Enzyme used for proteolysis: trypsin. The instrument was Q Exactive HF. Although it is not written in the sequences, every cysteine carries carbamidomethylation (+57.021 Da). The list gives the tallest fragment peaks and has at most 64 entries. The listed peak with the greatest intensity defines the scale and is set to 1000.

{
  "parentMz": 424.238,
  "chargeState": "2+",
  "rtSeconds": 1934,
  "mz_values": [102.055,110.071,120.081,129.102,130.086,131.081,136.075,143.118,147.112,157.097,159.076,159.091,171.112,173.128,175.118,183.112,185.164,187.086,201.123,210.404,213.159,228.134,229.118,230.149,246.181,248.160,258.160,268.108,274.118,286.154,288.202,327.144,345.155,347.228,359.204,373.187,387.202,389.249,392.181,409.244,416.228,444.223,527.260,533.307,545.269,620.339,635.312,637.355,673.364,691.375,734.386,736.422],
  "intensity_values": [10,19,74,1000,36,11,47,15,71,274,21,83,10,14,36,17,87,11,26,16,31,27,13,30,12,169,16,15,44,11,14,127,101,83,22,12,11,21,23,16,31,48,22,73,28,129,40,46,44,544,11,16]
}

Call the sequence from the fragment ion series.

The precursor ion at m/z 424.238 carries charge 2+, so its neutral mass is 846.461 Da.

y ladder, starting at 19.018 for water plus a proton, read from the C-terminus:
y1 147.112: +128.094 = K
y2 248.160: +101.048 = T
y3 347.228: +99.068 = V
y4 533.307: +186.079 = W
y5 620.339: +87.032 = S
y6 691.375: +71.036 = A
Gap between the last y ion and the whole peptide (MH+): 156.09 = maybe R, or G + V; order not shown

The b series goes from the N-terminus, and its starting value is a proton (1.007):
b ion 157.097: +156.090 = maybe R, or G + V; order not shown
b ion 228.134: +71.037 = A

So far the sequence reads [156.090]ASWVTK, with masses in place of the unread parts.

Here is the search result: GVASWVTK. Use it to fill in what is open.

156.090 Da is GV, whose residues add up to 156.090.
Its calculated mass is 846.460 Da, and the precursor gives 846.461.

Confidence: 99%
Peak annotations: 129.102 -> a2 | 130.086 -> y1-NH3 | 131.081 -> int(AS-CO) | 143.118 -> int(VA-CO) | 147.112 -> y1 | 157.097 -> b2 | 159.076 -> int(AS) | 159.091 -> W immonium | 171.112 -> int(VA) | 173.128 -> int(VT-CO) | 183.112 -> int(VT-H2O) | 201.123 -> int(VT) | 228.134 -> b3 | 230.149 -> y2-H2O | 248.160 -> y2 | 258.160 -> int(WV-CO) | 274.118 -> int(SW) | 286.154 -> int(WV) | 327.144 -> int(ASW-H2O) | 345.155 -> int(ASW) | 347.228 -> y3 | 373.187 -> int(SWV) | 387.202 -> int(WVT) | 444.223 -> int(VASW) | 533.307 -> y4 | 620.339 -> y5 | 673.364 -> y6-H2O | 691.375 -> y6